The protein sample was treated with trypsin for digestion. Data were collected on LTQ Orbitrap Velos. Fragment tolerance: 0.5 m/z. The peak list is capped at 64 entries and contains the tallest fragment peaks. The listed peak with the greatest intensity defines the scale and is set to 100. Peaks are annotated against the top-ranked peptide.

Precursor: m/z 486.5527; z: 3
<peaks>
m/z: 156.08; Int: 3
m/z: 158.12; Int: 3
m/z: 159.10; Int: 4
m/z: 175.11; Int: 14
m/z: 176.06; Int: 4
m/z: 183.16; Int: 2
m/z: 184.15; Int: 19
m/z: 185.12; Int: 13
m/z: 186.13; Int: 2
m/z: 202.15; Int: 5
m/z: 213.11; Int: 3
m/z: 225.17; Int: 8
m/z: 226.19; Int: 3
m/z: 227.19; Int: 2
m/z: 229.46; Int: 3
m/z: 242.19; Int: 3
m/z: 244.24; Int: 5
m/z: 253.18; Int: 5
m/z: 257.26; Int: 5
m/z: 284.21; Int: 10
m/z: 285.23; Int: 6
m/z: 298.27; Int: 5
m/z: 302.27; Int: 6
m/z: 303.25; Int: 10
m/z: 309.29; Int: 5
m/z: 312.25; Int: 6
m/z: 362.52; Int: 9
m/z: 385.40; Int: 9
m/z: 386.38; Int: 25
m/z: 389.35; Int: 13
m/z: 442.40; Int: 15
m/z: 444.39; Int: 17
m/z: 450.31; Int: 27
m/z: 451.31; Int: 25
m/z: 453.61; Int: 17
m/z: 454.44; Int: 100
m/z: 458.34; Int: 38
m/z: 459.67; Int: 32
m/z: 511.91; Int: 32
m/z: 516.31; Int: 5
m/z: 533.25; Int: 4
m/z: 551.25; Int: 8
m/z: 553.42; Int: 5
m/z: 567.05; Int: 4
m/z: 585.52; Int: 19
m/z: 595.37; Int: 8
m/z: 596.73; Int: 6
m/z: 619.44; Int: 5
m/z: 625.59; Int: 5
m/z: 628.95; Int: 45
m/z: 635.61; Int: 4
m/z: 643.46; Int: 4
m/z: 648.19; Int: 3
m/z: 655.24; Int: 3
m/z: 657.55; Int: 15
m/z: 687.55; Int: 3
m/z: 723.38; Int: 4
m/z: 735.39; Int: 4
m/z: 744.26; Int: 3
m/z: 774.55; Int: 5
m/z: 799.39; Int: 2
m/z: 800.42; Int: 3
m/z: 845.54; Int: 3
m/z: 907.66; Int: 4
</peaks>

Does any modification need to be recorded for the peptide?
Yes - carbamidomethylation on the N-terminus and oxidation on M4.

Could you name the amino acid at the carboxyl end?
Arginine (R)

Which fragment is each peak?
175.11 (y1), 458.34 (y4), 595.37 (y5), 723.38 (y7), 362.52 (y7++), 907.66 (y9), 454.44 (y9++), 303.25 (y9+++), 511.91 (y10++), 585.52 (y11++), 628.95 (y12++), 657.55 (y13++), 202.15 (b2), 551.25 (b5), 648.19 (b6), 735.39 (b7), 184.15 (b2-H2O), 533.25 (b5-H2O)

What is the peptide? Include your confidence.
(cam)-SGSM(ox)DPSGAHPSVR
Assignment confidence: 85%